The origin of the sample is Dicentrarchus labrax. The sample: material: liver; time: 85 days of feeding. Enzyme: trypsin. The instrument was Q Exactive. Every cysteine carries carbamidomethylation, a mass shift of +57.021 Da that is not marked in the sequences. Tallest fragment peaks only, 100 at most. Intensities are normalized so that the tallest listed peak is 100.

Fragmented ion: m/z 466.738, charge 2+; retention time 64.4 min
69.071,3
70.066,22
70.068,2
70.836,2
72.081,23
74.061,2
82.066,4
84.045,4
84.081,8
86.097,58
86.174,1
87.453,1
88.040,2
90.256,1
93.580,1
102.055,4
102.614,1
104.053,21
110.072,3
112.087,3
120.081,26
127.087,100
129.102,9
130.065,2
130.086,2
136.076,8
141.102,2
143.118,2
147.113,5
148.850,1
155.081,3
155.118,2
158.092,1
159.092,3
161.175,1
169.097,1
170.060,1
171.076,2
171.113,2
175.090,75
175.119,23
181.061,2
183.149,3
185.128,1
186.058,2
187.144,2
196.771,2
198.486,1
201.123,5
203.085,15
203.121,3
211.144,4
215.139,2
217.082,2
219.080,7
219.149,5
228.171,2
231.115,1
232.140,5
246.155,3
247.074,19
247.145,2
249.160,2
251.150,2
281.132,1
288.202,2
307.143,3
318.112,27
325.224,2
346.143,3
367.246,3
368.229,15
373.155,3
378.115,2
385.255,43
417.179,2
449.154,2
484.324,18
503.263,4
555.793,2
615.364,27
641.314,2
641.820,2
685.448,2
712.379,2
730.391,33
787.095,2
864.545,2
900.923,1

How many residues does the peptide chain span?
Length: 8 residues.

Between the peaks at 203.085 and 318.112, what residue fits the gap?
The gap equals 115.027 and corresponds to aspartate (D), which has a residue mass of 115.027.

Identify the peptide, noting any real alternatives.
AMDMVPLR, probability 99%

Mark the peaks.
ion	m/z
Imm-P	70.066
Imm-V	72.081
Imm-L/I	86.097
Imm-D	88.040
Imm-M	104.053
Imm-R-NH3	112.087
y(1)-NH3	158.092
a(2)	175.090
y(1)	175.119
int. PL-CO	183.149
b(2)	203.085
int. MV-CO	203.121
int. PL	211.144
int. MD-CO	219.080
int. MV	231.115
int. MD	247.074
y(2)	288.202
b(3)	318.112
int. DMV	346.143
y(3)-H2O	367.246
y(3)-NH3	368.229
int. MDM	378.115
y(3)	385.255
b(4)	449.154
y(4)	484.324
y(5)	615.364
y(6)-H2O	712.379
y(6)	730.391